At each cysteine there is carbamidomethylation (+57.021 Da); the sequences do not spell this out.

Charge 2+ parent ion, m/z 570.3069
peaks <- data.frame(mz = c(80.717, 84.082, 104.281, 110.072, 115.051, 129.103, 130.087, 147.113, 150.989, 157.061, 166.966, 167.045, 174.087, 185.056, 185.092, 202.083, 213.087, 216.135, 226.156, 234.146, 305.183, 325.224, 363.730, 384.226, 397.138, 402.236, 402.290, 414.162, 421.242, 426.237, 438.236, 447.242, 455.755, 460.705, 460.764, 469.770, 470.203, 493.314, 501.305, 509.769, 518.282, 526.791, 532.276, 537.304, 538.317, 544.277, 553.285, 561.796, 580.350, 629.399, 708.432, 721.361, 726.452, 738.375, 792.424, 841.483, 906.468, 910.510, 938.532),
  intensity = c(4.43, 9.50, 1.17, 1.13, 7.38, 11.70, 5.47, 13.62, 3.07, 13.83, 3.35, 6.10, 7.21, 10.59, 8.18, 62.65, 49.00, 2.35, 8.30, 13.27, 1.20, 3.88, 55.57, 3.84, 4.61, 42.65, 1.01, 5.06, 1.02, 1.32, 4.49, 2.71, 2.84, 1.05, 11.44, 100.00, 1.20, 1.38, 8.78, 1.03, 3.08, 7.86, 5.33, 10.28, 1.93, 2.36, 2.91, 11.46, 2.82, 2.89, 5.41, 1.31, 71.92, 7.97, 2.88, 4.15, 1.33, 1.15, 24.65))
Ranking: {"SNPDPKVPASK": 0.99}
Mods: none
Backbone bonds with an ion: 10 of 10
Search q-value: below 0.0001
Protein match: Medium-chain specific acyl-CoA dehydrogenase, mitochondrial (Acadm, P45952)
Residues: 207-217
Species: Mus musculus
Observed mass: 1138.599 Da
Residues the ladder does not order: none
Peak identities: immonium K-NH3 (84.082), y1-H2O (129.103), y1-NH3 (130.087), y1 (147.113), a2 (174.087), b2-NH3 (185.056), internal PD-CO (185.092), b2 (202.083), internal PD (213.087), y2-H2O (216.135), internal PK (226.156), y2 (234.146), y3 (305.183), internal PKV (325.224), y7²⁺ (363.730), y4-H2O (384.226), b4-NH3 (397.138), y4 (402.236), b4 (414.162), y8²⁺ (421.242), internal PDPK (438.236), y9-H2O²⁺ (460.764), y9²⁺ (469.770), internal PKVPA (493.314), y5 (501.305), y10-NH3²⁺ (518.282), y10²⁺ (526.791), internal PDPKV (537.304), p-NH3²⁺ (561.796), internal PKVPAS (580.350), y6 (629.399), y7 (726.452), b7 (738.375), y8 (841.483), b9 (906.468), y9 (938.532)

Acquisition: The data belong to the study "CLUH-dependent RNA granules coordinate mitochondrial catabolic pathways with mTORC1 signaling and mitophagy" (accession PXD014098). Organism of origin: Mus musculus. Conditions of this sample: material: primary hepatocytes; genotype: liver-specific Cluh knockout. Digestion: trypsin. For these measurements the instrument was Q Exactive and fragmentation was done by HCD.